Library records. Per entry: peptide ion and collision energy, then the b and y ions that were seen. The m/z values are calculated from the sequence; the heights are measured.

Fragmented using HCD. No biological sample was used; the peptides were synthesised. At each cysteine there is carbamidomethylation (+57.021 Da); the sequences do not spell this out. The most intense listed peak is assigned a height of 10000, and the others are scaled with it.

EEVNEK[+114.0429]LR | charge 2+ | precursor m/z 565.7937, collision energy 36
m=773.426;h=10000 y5
m=872.495;h=4800 y6
m=659.383;h=4099 y4
m=259.092;h=3601 b2
m=530.341;h=3301 y3
m=288.203;h=2400 y2
m=175.119;h=2200 y1
m=1001.537;h=300 y7
m=330.195;h=200 y4^2+
m=387.217;h=200 y5^2+
m=358.161;h=100 b3
m=436.751;h=100 y6^2+

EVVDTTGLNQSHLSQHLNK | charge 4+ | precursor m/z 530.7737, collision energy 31
m=738.389;h=10000 y13^2+
m=653.337;h=5601 y11^2+
m=788.913;h=5200 y14^2+
m=229.118;h=3301 b2
m=839.437;h=2500 y15^2+
m=261.156;h=2300 y2
m=147.113;h=2200 y1
m=709.879;h=2100 y12^2+
m=526.278;h=2000 y14^3+
m=532.286;h=1700 y9^2+
m=726.389;h=1500 y6
m=896.950;h=1500 y16^2+
m=511.299;h=900 y4
m=596.315;h=800 y10^2+
m=976.532;h=700 y8
m=1063.564;h=700 y9
m=355.193;h=600 y9^3+
m=374.240;h=500 y3
m=559.960;h=500 y15^3+
m=131.081;h=400 y2^2+
m=435.893;h=400 y11^3+
m=473.588;h=400 y12^3+
m=488.770;h=400 y8^2+
m=492.595;h=400 y13^3+
m=328.187;h=300 b3
m=598.303;h=300 y16^3+
m=639.357;h=300 y5
m=702.330;h=300 b7
m=420.240;h=200 y7^2+
m=443.214;h=200 b4
m=544.261;h=200 b5
m=805.394;h=200 b15^2+
m=946.485;h=200 y17^2+

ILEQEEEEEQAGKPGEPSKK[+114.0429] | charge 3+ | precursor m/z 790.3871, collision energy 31
m=856.452;h=10000 y7
m=573.336;h=4500 y4
m=1071.993;h=4099 y18^2+
m=227.175;h=3701 b2
m=943.442;h=3301 y16^2+
m=878.921;h=2400 y15^2+
m=1041.569;h=2100 y9
m=1007.472;h=1899 y17^2+
m=814.400;h=1600 y14^2+
m=1112.606;h=1600 y10
m=1128.535;h=1300 y19^2+
m=749.878;h=1200 y13^2+
m=685.357;h=1000 y12^2+
m=356.218;h=800 b3
m=428.730;h=800 y7^2+
m=389.251;h=600 y2
m=620.836;h=600 y11^2+
m=759.400;h=600 y6
m=984.547;h=600 y8
m=556.807;h=500 y10^2+
m=1240.664;h=500 y11
m=1369.707;h=500 y12
m=521.288;h=400 y9^2+
m=613.319;h=400 b5
m=805.881;h=400 b14^2+
m=1129.490;h=400 b9
m=476.283;h=300 y3
m=702.378;h=300 y5
m=1498.750;h=300 y13
m=484.277;h=200 b4
m=492.777;h=200 y8^2+
m=1000.447;h=200 b8
m=1627.792;h=200 y14

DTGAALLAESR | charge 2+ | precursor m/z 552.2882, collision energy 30
m=759.436;h=10000 y7
m=575.315;h=9702 y5
m=688.399;h=8398 y6
m=887.495;h=7798 y9
m=462.231;h=6699 y4
m=345.140;h=3201 b4
m=274.103;h=3101 b3
m=416.178;h=3000 b5
m=262.151;h=2800 y2
m=217.082;h=2400 b2
m=529.262;h=1801 b6
m=830.473;h=1700 y8
m=391.194;h=1600 y3
m=175.119;h=400 y1
m=642.346;h=400 b7

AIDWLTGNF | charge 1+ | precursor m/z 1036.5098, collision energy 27
m=486.235;h=10000 b4
m=599.319;h=4199 b5
m=300.155;h=3201 b3
m=700.366;h=3000 b6
m=551.282;h=2000 y5
m=438.198;h=1899 y4
m=757.388;h=1100 b7
m=871.431;h=1100 b8
m=737.362;h=1000 y6
m=280.129;h=700 y2
m=185.128;h=500 b2
m=337.151;h=500 y3
m=852.389;h=200 y7

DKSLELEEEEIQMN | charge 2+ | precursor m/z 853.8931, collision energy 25
m=264.101;h=10000 y2
m=133.061;h=4900 y1
m=392.160;h=4399 y3
m=1202.542;h=4299 b10
m=1315.626;h=3601 b11
m=686.372;h=2900 b6
m=722.346;h=2900 b12^2+
m=815.415;h=2600 b7
m=573.288;h=2200 b5
m=787.866;h=2000 b13^2+
m=601.775;h=1899 b10^2+
m=658.317;h=1801 b11^2+
m=944.457;h=1600 b8
m=1443.685;h=1600 b12
m=1073.500;h=1500 b9
m=505.244;h=1000 y4
m=444.245;h=800 b4
m=244.129;h=600 b2
m=892.372;h=600 y7
m=537.253;h=500 b9^2+
m=763.329;h=500 y6
m=1021.414;h=500 y8
m=634.286;h=400 y5
m=1134.498;h=400 y9
m=331.161;h=300 b3
m=1263.541;h=100 y10

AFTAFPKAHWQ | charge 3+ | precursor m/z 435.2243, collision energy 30
m=766.399;h=10000 y6
m=383.703;h=4800 y6^2+
m=457.238;h=4500 y7^2+
m=543.280;h=4299 y9^2+
m=147.076;h=3101 y1
m=333.156;h=2800 y2
m=219.113;h=2600 b2
m=913.468;h=1899 y7
m=470.215;h=1600 y3
m=320.160;h=1400 b3
m=541.252;h=1400 y4
m=492.756;h=1200 y8^2+
m=669.347;h=1200 y5
m=616.814;h=1000 y10^2+
m=984.505;h=700 y8
m=335.177;h=300 y5^2+

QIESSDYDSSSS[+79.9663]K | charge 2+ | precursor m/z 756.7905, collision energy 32
m=1142.389;h=10000 y10
m=575.207;h=7798 y5
m=853.298;h=7700 y7
m=1055.356;h=7700 y9
m=242.150;h=7598 b2
m=968.324;h=7100 y8
m=371.193;h=4299 b3
m=147.113;h=3401 y1

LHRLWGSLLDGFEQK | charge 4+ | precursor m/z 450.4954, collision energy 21
m=482.280;h=10000 b8^2+
m=538.822;h=3899 b9^2+
m=723.331;h=3101 y6
m=404.214;h=2300 y3
m=608.304;h=2200 y5
m=624.846;h=2200 b11^2+
m=425.738;h=2000 b7^2+
m=596.335;h=1200 b10^2+
m=551.282;h=1100 y4
m=362.169;h=1000 y6^2+
m=147.113;h=700 y1
m=963.552;h=600 b8
m=275.171;h=500 y2
m=276.145;h=500 y4^2+
m=304.656;h=400 y5^2+
m=850.468;h=400 b7
m=397.893;h=200 b10^3+
m=251.150;h=100 b2

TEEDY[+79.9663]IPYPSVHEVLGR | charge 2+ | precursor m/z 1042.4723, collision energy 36
m=1253.664;h=10000 y11
m=993.548;h=4500 y9
m=231.098;h=1600 b2
m=718.197;h=1600 b5
m=175.119;h=1200 y1
m=475.167;h=1000 b4
m=710.394;h=900 y6
m=497.277;h=500 y9^2+
m=444.293;h=400 y4
m=1156.611;h=400 y10
m=1366.748;h=400 y12
m=232.140;h=300 y2
m=345.224;h=300 y3
m=360.140;h=300 b3

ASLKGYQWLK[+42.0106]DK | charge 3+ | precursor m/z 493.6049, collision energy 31
m=432.245;h=10000 y3
m=545.329;h=8198 y4
m=731.409;h=6802 y5
m=604.327;h=2900 y9^2+
m=748.399;h=2900 b7
m=262.140;h=2800 y2
m=1079.552;h=2400 y8
m=620.340;h=2200 b6
m=159.076;h=1801 b2
m=660.869;h=1600 y10^2+
m=704.385;h=1600 y11^2+
m=147.113;h=900 y1
m=934.478;h=800 b8
m=273.168;h=600 y4^2+
m=366.208;h=500 y5^2+
m=457.277;h=500 b5
m=859.467;h=400 y6
m=1022.531;h=400 y7
m=374.703;h=300 b7^2+
m=400.255;h=300 b4
m=1207.647;h=200 y9
m=467.743;h=100 b8^2+

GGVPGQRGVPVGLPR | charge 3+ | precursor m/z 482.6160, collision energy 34
m=616.865;h=10000 y12^2+
m=442.277;h=2600 y4
m=638.398;h=2200 y6
m=568.338;h=1600 y11^2+
m=319.703;h=1300 y6^2+
m=541.346;h=1000 y5
m=175.119;h=400 y1
m=272.172;h=400 y2
m=214.119;h=300 b3
m=709.374;h=300 b8
m=808.442;h=300 b9
m=539.828;h=200 y10^2+
m=794.488;h=200 y8